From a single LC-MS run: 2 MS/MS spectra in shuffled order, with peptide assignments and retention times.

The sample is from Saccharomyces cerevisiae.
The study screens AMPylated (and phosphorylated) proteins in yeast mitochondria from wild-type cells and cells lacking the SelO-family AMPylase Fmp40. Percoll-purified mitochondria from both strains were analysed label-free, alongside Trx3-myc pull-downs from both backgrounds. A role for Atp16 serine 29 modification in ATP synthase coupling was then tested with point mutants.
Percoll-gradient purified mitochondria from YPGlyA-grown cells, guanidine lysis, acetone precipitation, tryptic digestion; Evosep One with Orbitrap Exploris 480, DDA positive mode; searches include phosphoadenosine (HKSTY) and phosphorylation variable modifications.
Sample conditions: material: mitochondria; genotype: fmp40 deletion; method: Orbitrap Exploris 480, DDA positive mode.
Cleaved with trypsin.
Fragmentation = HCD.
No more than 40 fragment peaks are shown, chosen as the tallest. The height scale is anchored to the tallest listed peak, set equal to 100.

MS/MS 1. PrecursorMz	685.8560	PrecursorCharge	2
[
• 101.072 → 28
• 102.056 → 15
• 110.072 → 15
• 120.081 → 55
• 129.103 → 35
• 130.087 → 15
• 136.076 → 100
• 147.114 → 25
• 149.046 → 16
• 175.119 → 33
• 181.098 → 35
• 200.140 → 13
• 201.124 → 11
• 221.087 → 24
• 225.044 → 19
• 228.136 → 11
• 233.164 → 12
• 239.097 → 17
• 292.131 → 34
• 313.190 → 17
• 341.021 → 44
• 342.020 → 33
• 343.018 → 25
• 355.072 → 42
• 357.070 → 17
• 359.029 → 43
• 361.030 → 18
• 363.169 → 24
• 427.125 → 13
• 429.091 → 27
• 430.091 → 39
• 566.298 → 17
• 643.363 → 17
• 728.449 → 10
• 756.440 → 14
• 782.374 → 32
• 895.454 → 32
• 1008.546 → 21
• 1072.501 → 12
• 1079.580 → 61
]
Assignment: YQALLTDYLDR, probability 99%
Peaks accounted for: 175.119 y1, 566.298 y4, 782.374 y6, 895.454 y7, 1008.546 y8, 1079.580 y9, 292.131 b2, 363.169 b3, 313.190 int QAL, 101.072 imm. Q, 136.076 imm. Y
RT: 61.5 min

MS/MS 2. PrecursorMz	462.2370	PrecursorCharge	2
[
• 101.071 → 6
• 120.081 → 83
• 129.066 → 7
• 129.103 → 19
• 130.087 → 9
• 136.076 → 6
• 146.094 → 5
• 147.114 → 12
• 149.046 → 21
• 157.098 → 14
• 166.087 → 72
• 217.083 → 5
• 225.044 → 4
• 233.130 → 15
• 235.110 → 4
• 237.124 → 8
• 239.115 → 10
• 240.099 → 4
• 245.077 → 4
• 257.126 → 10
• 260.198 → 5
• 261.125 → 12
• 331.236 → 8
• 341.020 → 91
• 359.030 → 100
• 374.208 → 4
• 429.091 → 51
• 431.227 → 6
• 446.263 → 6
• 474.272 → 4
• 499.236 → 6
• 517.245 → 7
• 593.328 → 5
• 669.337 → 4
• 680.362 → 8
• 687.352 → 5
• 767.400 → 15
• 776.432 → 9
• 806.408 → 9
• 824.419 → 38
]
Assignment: QQPYIGAF, probability 95%
Peaks accounted for: 166.087 y1, 237.124 y2, 257.126 b2, 517.245 b4, 687.352 b6, 239.115 b2-18, 240.099 b2-17, 499.236 b4-18, 669.337 b6-18, 101.071 a1, 374.208 int PYI, 120.081 imm. F, 136.076 imm. Y
RT: 57.8 min